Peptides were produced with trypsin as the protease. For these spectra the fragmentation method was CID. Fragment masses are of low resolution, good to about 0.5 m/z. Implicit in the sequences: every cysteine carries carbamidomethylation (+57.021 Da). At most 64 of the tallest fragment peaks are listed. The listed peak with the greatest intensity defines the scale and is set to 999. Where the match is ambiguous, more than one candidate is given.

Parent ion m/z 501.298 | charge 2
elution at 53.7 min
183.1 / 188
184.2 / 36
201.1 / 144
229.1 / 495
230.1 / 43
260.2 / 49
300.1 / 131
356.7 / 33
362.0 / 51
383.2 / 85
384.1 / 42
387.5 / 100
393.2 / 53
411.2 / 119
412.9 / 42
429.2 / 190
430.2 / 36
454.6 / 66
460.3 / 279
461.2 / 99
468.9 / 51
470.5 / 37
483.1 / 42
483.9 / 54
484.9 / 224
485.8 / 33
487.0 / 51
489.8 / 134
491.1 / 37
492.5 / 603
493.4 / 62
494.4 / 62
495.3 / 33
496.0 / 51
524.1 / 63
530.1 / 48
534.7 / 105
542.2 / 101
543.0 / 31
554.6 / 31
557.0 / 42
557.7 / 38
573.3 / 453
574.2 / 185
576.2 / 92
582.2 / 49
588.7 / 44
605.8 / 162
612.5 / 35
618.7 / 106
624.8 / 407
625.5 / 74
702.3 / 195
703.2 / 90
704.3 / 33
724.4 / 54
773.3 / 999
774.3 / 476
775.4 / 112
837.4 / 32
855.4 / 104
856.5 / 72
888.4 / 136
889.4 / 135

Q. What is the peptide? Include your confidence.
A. IDAELSLLK (almost certain, 99%)

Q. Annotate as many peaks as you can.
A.
a2	201.1
b2	229.1
y2	260.2
b3	300.1
b4-H2O	411.2
b4	429.2
b4 isotope	430.2
y4	460.3
y4 isotope	461.2
p-H2O^2+	492.5
b5	542.2
b5 isotope	543.0
y5	573.3
y5 isotope	574.2
y6	702.3
y6 isotope	703.2
b7-H2O	724.4
y7	773.3
y7 isotope	774.3
b8-H2O	837.4
b8	855.4
b8 isotope	856.5
y8	888.4

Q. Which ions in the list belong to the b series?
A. b2, b3, b4, b5 and b8.

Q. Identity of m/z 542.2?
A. The ion at m/z 542.2 is b5, corresponding to the first 5 residues (IDAEL), charge 1+.

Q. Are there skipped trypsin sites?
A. Missed sites: 0.